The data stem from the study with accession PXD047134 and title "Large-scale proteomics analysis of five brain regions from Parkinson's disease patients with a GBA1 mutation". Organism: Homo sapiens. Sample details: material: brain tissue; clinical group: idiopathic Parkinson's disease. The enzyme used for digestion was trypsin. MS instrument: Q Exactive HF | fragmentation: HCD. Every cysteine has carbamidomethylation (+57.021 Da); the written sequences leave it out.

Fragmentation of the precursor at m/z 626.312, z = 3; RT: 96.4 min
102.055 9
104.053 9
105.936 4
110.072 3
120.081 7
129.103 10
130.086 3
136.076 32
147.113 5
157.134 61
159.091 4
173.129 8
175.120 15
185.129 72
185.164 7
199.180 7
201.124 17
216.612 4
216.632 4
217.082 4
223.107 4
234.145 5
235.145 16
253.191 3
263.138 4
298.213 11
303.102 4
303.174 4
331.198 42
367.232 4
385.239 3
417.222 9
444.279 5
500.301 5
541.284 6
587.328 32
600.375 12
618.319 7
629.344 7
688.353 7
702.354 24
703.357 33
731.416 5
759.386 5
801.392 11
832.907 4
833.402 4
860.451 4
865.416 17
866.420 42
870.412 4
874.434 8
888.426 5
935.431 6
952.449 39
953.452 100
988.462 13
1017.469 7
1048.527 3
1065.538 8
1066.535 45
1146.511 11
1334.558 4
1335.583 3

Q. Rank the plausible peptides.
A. RVMLEGDSEEMGVIPSK, 0.99

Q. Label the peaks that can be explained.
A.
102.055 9 immonium E
104.053 9 immonium M
105.936 4 unassigned
110.072 3 unassigned
120.081 7 unassigned
129.103 10 y1-H2O
130.086 3 y1-NH3
136.076 32 unassigned
147.113 5 y1
157.134 61 unassigned
159.091 4 unassigned
173.129 8 unassigned
175.120 15 unassigned
185.129 72 unassigned
185.164 7 unassigned
199.180 7 unassigned
201.124 17 unassigned
216.612 4 unassigned
216.632 4 unassigned
217.082 4 unassigned
223.107 4 unassigned
234.145 5 y2
235.145 16 unassigned
253.191 3 unassigned
263.138 4 unassigned
298.213 11 unassigned
303.102 4 unassigned
303.174 4 unassigned
331.198 42 y3
367.232 4 unassigned
385.239 3 unassigned
417.222 9 unassigned
444.279 5 y4
500.301 5 b4
541.284 6 unassigned
587.328 32 unassigned
600.375 12 y6
618.319 7 unassigned
629.344 7 b5
688.353 7 unassigned
702.354 24 unassigned
703.357 33 unassigned
731.416 5 y7
759.386 5 unassigned
801.392 11 b7
832.907 4 unassigned
833.402 4 unassigned
860.451 4 y8
865.416 17 unassigned
866.420 42 unassigned
870.412 4 b8-H2O
874.434 8 unassigned
888.426 5 b8
935.431 6 unassigned
952.449 39 unassigned
953.452 100 unassigned
988.462 13 unassigned
1017.469 7 b9
1048.527 3 unassigned
1065.538 8 unassigned
1066.535 45 unassigned
1146.511 11 b10
1334.558 4 b12
1335.583 3 unassigned
Likely interfering peptide: ALLSYDGLNQR (2+, m/z 625.33): 175.120 (y1), 185.129 (b2), 298.213 (b3), 417.222 (y3), 587.328 (y5), 702.354 (y6), 865.416 (y7), 952.449 (y8), 1065.538 (y9)